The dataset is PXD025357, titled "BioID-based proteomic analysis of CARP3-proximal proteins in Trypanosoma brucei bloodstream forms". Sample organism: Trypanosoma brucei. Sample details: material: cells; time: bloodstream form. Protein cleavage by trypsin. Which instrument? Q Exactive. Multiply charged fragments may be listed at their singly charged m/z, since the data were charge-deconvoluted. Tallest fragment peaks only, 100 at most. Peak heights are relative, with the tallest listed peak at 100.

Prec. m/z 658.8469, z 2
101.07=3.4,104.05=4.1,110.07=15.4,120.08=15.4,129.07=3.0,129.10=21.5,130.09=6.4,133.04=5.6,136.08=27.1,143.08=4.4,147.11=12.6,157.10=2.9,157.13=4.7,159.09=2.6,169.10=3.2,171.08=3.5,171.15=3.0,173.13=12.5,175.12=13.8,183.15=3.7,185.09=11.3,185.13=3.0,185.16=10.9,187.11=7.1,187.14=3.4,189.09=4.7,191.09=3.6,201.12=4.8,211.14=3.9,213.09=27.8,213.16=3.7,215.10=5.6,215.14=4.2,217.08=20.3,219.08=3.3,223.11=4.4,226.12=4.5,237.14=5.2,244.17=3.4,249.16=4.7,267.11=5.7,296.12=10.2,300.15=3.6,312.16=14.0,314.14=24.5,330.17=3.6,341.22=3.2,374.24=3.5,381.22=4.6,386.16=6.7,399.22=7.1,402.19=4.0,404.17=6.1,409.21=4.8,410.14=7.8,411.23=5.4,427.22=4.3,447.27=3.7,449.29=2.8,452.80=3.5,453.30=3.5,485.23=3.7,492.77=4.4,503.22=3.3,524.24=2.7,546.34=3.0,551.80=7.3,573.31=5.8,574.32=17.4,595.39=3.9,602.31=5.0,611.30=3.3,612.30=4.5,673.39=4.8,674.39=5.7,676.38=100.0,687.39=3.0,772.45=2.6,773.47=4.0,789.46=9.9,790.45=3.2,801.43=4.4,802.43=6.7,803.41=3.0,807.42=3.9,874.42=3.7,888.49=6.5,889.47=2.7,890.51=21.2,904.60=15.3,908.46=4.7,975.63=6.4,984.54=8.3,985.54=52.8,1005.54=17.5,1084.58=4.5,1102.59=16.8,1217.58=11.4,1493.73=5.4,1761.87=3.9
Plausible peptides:
  VDPDTLPQYLR (prob. 0.99)
Mods: none; Calculated mass: 1315.6772 Da; Precursor mass error: +1.5 ppm
Annotated peaks:
101.07	imm Q
136.08	imm Y
175.12	y1
187.11	a2
215.10	b2
296.12	internal-PDT-H2O
312.16	b3
314.14	internal-PDT
330.17	internal-DTL
427.22	internal-PDTL
551.80	y9++
676.38	y5
789.46	y6
890.51	y7
1005.54	y8
1084.58	y9-H2O
1102.59	y9